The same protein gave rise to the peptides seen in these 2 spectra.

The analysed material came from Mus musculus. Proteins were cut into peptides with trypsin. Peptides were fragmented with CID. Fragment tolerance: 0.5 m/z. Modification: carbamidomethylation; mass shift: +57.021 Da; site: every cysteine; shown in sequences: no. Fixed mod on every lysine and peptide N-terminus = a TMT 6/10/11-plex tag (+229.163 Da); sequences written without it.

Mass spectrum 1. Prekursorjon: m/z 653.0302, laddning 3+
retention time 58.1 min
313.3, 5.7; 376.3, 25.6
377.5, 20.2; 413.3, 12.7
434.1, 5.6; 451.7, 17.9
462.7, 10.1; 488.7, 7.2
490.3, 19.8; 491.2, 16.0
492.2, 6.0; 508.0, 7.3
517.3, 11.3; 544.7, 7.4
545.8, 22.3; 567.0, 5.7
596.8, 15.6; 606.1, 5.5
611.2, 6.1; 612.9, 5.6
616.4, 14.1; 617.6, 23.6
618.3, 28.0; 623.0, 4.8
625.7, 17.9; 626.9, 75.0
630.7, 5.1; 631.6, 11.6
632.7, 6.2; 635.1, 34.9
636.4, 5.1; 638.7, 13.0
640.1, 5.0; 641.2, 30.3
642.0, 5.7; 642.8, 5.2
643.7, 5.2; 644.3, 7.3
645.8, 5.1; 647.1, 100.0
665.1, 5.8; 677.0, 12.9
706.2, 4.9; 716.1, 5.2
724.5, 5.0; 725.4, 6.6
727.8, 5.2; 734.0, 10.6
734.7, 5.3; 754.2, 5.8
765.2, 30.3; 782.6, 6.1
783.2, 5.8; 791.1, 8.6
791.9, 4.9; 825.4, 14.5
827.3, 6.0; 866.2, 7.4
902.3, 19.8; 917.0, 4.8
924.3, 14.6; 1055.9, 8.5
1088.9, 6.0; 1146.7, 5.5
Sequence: NVLVVAVMHNCDK (99%)
Peak identities:
376.3: y1
413.3: b6++
451.7: y5++
462.7: b7++
517.3: y6++
596.8: b9++
647.1: precursor-H2O+++
734.0: b11++
765.2: y4
791.1: b12++
825.4: b6
902.3: y5
924.3: b7

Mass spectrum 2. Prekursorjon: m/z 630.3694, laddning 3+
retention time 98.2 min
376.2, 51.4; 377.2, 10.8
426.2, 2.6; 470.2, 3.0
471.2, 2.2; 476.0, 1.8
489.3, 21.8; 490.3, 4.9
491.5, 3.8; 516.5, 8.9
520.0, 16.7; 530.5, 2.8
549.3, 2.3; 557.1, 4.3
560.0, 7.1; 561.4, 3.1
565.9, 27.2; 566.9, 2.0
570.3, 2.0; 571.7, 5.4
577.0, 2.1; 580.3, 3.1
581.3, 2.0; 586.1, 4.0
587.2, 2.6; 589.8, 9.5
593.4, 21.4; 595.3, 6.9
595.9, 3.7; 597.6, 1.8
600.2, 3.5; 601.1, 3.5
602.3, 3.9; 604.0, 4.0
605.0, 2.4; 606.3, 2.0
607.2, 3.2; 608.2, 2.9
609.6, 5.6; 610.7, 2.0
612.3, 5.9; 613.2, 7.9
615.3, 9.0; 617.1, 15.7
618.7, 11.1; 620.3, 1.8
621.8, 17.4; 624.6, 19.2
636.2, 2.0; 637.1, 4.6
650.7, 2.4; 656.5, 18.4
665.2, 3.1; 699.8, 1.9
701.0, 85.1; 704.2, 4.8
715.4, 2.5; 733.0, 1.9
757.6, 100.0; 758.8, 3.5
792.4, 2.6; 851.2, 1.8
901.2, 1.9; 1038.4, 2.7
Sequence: VTGASFFVFSGALK (99%)
Peak identities:
376.2: y1
377.2: y1 isotope
489.3: y2
490.3: y2 isotope
520.0: b8++
549.3: y8++
560.0: y3
593.4: b9++
617.1: y4
624.6: precursor-H2O+++
701.0: b12++
704.2: y5
757.6: b13++
1038.4: b8

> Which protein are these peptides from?
Zinc finger FYVE domain-containing protein (Zfyve9, A2A8R0).

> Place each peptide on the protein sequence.
NVLVVAVMHNCDK (146-158), VTGASFFVFSGALK (1169-1182).

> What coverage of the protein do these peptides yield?
27 out of 1397 residues (2%).